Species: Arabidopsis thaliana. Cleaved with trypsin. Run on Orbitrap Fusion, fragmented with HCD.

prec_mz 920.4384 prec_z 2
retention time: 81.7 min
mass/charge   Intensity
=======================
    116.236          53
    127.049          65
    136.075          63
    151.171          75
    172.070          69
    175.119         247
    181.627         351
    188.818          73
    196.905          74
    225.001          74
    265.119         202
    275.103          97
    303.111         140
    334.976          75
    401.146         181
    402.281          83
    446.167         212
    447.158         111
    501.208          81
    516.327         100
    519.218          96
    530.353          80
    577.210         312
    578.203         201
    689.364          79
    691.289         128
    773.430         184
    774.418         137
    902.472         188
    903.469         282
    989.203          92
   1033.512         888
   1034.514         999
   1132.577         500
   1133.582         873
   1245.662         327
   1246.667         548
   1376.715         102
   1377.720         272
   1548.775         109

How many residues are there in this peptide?
Residues: 15.

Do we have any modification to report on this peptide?
The answer is no.

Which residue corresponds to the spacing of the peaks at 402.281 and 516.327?
The gap equals 114.046 and corresponds to asparagine (N), which has a residue mass of 114.043.

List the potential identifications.
EYGNMLVMEQENVKR
How sure: 0.99
Also possible: none

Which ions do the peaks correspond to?
ion	m/z
y(1)	175.119
y(3)	402.281
y(4)	516.327
y(6)	773.430
y(7)	902.472
y(8)	1033.512
y(9)	1132.577
y(10)	1245.662
y(11)	1376.715
b(2)-H2O	275.103
b(4)-H2O	446.167
b(4)-NH3	447.158
b(5)-H2O	577.210
a(2)	265.119
int GN	172.070
int GNM	303.111
Imm-Y	136.075
y(8) iso1	1034.514

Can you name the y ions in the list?
y1, y3, y4, y6, y7, y8, y9, y10 and y11.

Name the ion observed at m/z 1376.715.
The peak at m/z 1376.715 comes from y(11), that is, the last 11 residues (MLVMEQENVKR), charge 1+.

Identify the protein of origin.
Ribulose bisphosphate carboxylase/oxygenase activase, chloroplastic (RCA, P10896), residues 395 to 409 (shared; other genes: 1).